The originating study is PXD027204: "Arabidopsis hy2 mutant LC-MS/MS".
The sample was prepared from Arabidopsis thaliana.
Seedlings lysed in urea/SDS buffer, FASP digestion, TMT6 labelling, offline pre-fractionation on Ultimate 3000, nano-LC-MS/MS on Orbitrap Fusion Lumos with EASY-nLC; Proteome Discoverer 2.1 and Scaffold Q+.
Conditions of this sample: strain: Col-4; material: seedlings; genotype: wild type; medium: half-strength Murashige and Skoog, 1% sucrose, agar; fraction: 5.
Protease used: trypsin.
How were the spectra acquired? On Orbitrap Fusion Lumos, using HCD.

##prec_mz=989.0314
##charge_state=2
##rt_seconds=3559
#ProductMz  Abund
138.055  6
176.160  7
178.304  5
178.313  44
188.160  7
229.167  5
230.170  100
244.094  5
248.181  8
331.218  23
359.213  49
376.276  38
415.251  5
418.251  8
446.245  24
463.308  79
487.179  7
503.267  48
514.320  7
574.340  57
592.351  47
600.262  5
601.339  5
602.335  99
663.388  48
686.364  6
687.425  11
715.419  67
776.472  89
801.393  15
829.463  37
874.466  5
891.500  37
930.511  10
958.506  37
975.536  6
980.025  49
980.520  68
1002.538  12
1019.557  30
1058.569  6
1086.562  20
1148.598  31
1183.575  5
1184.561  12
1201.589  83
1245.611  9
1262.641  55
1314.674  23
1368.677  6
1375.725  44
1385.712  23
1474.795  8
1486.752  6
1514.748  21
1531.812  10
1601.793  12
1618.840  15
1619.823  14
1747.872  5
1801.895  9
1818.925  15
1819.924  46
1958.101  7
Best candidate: (+229.16)-ESGVINEQN(+0.98)LAESK(+229.16)
Estimated confidence: more likely than not
Also possible: (+229.16)-ESGVINEQN(+0.98)IAESK(+229.16) - less likely
Measured neutral mass: 1976.048 Da
Ions assigned (first sequence): 230.170 = cleaved tag; 244.094 = NE internal; 331.218 = a1; 359.213 = b1; 376.276 = y1; 418.251 = a2; 446.245 = b2; 463.308 = y2; 487.179 = NEQN(+0.98) internal; 503.267 = b3; 574.340 = y3-H2O; 592.351 = y3; 602.335 = b4; 663.388 = y4; 687.425 = a5; 715.419 = b5; 776.472 = y5; 829.463 = b6; 874.466 = y6-NH3; 891.500 = y6; 930.511 = a7; 958.506 = b7; 980.025 = p-H2O++; 980.520 = p-NH3++; 1002.538 = y7-NH3; 1019.557 = y7; 1058.569 = a8; 1086.562 = b8; 1148.598 = y8; 1183.575 = b9-H2O; 1184.561 = b9-NH3; 1201.589 = b9; 1245.611 = y9-NH3; 1262.641 = y9; 1314.674 = b10; 1368.677 = b11-NH3; 1375.725 = y10; 1385.712 = b11; 1474.795 = y11; 1486.752 = a12; 1514.748 = b12; 1531.812 = y12; 1601.793 = b13; 1618.840 = y13